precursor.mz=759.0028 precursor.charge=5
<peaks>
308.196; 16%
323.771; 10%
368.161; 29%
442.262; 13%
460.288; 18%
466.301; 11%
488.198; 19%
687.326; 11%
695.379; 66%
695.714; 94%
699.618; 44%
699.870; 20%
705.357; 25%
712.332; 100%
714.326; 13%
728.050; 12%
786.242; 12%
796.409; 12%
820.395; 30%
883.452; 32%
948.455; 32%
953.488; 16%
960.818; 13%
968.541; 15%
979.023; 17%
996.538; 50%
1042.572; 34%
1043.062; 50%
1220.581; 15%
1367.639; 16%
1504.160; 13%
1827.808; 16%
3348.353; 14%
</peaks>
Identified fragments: int(IPP) = 308.20, int(PSSTD) = 488.20, b(7)+ = 687.33, y(19)+++ = 695.38, y(19)+++ iso1 = 695.71, y(13)-H2O++ = 699.87, y(7)+ = 705.36, y(22)+++ = 796.41, y(8)+ = 820.40, b(9)+ = 883.45, a(10)+ = 968.54, b(10)+ = 996.54, y(19)++ = 1042.57
Top hit: AKPSSTDPVIPPITMGDPPIGFRDVLLRDGPEGFAK [0.60]

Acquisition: Material from Sparus aurata was analysed. Enzyme used for proteolysis: trypsin. Data were collected on Q Exactive.